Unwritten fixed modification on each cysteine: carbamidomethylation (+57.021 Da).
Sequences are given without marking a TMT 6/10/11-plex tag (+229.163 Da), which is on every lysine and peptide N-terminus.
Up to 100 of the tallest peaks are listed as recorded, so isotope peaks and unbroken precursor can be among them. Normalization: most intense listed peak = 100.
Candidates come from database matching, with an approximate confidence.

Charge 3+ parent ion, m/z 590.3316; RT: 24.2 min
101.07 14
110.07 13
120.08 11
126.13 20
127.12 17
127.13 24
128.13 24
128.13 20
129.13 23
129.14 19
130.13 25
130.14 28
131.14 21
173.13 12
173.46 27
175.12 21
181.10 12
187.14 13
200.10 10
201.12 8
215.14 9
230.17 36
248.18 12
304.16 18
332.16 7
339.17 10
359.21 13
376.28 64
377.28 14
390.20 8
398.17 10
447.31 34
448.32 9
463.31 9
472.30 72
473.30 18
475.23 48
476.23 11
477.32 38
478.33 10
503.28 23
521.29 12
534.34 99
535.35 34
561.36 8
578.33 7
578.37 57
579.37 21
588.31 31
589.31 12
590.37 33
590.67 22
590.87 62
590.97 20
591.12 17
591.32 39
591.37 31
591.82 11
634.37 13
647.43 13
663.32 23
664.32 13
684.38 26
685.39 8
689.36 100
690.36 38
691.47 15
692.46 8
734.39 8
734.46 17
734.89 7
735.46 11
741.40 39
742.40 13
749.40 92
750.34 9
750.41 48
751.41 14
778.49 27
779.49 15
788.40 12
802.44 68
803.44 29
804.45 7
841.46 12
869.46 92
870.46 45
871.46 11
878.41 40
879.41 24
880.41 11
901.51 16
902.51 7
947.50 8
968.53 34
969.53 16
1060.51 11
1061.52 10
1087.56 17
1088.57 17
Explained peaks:
m/z 376.28: y1
m/z 477.32: y2
m/z 578.37: y3
m/z 778.49: y5
m/z 390.20: b1
m/z 503.28: b2
m/z 663.32: b3
m/z 750.34: b4
m/z 878.41: b5
m/z 1060.51: b7-H2O
m/z 101.07: immonium Q
m/z 230.17: whole tag
m/z 126.13: tag reporter
m/z 127.12: tag reporter
m/z 127.13: tag reporter
m/z 128.13: tag reporter
m/z 128.13: tag reporter
m/z 129.13: tag reporter
m/z 129.14: tag reporter
m/z 130.13: tag reporter
m/z 130.14: tag reporter
m/z 131.14: tag reporter
m/z 377.28: y1 M+1
m/z 478.33: y2 M+1
m/z 579.37: y3 M+1
m/z 664.32: b3 M+1
m/z 779.49: y5 M+1
m/z 879.41: b5 M+1
m/z 880.41: b5 M+2
m/z 1061.52: b7-H2O M+1
Plausible peptides:
1) CICSQLSLTTK [99%]
Modified residues: only the fixed ones
Elemental formula: C69[13C]8H135N17[15N]2O23S2
Calculated monoisotopic mass: 1767.9629 Da
Precursor error: +5.7 ppm
Bond coverage: 9 of 10
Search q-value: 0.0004

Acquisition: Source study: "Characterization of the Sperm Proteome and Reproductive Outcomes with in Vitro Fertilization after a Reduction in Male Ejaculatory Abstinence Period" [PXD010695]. The sample is from Homo sapiens. Sample details: material: sperm from semen; clinical group: normal. The protease used was trypsin. MS/MS on Orbitrap Fusion, fragmentation by HCD.